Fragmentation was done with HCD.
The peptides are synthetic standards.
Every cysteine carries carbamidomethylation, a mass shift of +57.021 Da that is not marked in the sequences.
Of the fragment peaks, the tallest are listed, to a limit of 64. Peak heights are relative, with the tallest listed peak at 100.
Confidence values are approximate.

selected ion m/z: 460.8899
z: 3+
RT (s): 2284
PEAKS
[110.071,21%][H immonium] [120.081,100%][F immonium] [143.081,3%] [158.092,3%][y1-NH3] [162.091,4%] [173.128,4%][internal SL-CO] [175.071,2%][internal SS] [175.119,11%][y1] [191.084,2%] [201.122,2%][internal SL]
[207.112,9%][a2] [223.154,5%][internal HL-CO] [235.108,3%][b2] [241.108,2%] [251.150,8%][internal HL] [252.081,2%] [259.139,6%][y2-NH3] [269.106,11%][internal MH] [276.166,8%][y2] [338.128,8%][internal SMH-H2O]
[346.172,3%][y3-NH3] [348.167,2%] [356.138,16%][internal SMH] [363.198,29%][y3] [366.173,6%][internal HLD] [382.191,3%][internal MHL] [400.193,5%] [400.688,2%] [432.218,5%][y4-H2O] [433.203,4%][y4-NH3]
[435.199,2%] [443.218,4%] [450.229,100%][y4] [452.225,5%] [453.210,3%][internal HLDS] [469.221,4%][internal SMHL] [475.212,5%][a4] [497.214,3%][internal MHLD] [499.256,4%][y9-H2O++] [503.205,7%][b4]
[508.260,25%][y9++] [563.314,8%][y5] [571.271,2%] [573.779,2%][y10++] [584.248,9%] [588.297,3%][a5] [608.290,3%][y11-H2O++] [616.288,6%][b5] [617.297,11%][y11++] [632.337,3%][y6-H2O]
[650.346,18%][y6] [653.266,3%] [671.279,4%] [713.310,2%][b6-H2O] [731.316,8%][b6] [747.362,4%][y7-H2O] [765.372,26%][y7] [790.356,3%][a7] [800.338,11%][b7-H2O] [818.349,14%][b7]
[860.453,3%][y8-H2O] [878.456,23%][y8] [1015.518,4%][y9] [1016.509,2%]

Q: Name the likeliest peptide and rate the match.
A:
- FSMHLDSLSSTR (0.99)

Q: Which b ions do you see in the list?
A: b2, b4, b5, b6 and b7.